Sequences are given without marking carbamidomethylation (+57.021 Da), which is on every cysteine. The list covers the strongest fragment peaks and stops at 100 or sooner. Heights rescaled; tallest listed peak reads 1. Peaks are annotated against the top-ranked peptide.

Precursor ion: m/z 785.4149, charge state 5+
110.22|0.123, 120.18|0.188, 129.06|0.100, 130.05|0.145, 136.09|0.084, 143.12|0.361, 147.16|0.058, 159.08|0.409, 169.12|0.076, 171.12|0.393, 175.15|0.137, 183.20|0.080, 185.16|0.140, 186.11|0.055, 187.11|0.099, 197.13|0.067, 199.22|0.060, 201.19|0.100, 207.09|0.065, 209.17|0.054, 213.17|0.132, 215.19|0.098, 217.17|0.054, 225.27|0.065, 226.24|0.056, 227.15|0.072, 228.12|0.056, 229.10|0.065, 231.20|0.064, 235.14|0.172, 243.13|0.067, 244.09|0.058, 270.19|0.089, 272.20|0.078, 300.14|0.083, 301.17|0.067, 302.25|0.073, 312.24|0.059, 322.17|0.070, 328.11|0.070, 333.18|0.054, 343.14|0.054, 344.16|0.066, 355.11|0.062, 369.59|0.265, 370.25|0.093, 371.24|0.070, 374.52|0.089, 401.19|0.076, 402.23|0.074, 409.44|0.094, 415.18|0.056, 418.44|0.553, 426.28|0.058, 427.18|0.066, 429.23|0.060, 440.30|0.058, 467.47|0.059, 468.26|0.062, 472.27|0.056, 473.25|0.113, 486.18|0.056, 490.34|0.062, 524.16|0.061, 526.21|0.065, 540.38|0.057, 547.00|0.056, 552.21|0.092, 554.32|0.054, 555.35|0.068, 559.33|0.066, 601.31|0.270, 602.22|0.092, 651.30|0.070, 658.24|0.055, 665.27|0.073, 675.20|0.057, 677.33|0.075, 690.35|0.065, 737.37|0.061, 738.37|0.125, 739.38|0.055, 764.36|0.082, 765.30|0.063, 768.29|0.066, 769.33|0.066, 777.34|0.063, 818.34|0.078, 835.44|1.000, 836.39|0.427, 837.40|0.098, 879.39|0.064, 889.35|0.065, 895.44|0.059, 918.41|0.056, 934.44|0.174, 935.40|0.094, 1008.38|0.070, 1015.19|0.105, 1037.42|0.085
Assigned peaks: y1 = 175.15 | y4 = 473.25 | y5 = 601.31 | y6 = 738.37 | y6++ = 369.59 | y7 = 835.44 | y7++ = 418.44 | y8 = 934.44 | y19+++ = 764.36 | b2 = 171.12 | b3 = 270.19 | a2 = 143.12 | Imm-W = 159.08 | y5 isotope = 602.22 | y6 isotope = 739.38 | y7 isotope = 836.39 | y8 isotope = 935.40
Match: VAVTELAHIVDETLAANNLDRSELDWLVPHQANLR (high)
Elemental formula: C172H276N50O55
Precursor mass error: +1.1 ppm
Explained intensity: 43%
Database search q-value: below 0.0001
Neutral mass: 3922.038 Da
Stretches of unproven order: V1-A2, T4-A16, N17-L27, A32-L34

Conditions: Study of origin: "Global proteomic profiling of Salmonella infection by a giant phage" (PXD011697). Organism: Salmonella phage SPN3US. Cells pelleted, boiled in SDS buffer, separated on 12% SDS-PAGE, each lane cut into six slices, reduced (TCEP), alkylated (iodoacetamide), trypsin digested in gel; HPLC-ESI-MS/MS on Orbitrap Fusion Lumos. Sample conditions: material: cells; medium: M9CA medium with glucose. Proteolysis was carried out with trypsin. The instrument used was Orbitrap Fusion Lumos. The fragment scans are low resolution (about ±0.5 m/z).